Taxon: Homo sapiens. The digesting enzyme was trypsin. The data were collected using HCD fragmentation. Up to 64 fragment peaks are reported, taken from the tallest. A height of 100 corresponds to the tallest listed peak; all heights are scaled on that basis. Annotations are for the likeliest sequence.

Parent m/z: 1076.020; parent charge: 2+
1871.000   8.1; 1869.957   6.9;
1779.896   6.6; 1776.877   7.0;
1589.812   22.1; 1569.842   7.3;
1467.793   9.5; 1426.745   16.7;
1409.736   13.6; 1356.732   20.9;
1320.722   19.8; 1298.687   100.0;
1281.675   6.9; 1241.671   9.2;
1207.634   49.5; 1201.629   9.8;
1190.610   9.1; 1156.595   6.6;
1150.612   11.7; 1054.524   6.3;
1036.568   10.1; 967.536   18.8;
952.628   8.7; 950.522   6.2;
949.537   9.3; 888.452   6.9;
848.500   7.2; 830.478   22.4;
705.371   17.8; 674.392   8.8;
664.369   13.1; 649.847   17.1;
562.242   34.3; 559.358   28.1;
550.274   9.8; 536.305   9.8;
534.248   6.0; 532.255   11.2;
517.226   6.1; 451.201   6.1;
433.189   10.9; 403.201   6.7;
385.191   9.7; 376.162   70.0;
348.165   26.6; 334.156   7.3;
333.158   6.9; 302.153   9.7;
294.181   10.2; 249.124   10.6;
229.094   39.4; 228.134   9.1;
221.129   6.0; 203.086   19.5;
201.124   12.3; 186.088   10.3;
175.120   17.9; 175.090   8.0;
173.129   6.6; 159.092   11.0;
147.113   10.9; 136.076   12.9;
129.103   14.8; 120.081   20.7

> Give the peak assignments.
m/z 175.12: y1 +R
m/z 559.36: y5
m/z 674.39: y6 +D
m/z 830.48: y8 +GV
m/z 967.54: y9 +H
m/z 1201.63: y11 +SF
m/z 1298.69: y12 +P
m/z 649.85: y12 2+
m/z 1426.75: y13 +Q
m/z 1589.81: y14 +Y
m/z 888.45: y15 2+ +W
m/z 229.09: b2 +(carb)-AN
m/z 376.16: b3 +F
m/z 562.24: b4 +W
m/z 1281.68: y12-NH3
m/z 705.37: y13-NH3 2+
m/z 348.17: a3
m/z 534.25: a4
m/z 173.13: int(LS-CO)
m/z 201.12: int(LS)
m/z 334.16: int(FW)
m/z 120.08: immonium F
m/z 136.08: immonium Y
m/z 159.09: immonium W

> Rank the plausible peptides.
(carb)-ANFWYQPSFHGVDLSALR [99%]